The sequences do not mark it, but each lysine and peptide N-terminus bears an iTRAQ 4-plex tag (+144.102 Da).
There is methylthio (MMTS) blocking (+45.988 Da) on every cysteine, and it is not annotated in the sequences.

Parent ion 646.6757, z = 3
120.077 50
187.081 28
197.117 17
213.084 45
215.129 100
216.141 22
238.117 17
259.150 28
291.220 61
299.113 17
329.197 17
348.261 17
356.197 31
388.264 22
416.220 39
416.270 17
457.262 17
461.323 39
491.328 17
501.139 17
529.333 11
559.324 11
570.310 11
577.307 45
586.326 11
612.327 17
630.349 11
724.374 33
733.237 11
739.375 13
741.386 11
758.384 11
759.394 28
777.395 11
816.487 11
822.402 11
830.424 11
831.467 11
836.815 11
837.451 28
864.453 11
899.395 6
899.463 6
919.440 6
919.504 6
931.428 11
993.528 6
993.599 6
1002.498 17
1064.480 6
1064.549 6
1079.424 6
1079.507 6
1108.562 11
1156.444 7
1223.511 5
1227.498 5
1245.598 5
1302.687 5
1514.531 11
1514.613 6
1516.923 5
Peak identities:
immonium F 120.077
b_1 216.141
y_3-NH3 356.197
b_3 416.220
y_5 577.307
b_5-H2O 612.327
b_5 630.349
y_6 724.374
b_6-H2O 741.386
b_6 759.394
b_7 830.424
y_7 837.451
y_8-NH3 919.504
y_9 993.528
b_9 1002.498
y_10 1108.562
Best candidate: AAELTEADGVLFGFPTR
Probability correct: 99%
Not ruled out: none
Modifications: only the fixed ones
Calculated monoisotopic mass: 1937.0016 Da
Backbone bonds with an ion: 10 of 16
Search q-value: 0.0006
Protein match: NAD(P)H dehydrogenase (quinone) (COLO4_22123, A0A1R3INZ1)
Species: Corchorus olitorius
Precursor neutral mass: 1937.005 Da

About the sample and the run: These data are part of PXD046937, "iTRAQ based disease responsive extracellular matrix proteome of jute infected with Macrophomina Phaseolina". The sample was sourced from Corchorus olitorius. Enzyme used for proteolysis: trypsin. The instrument was TripleTOF 6600.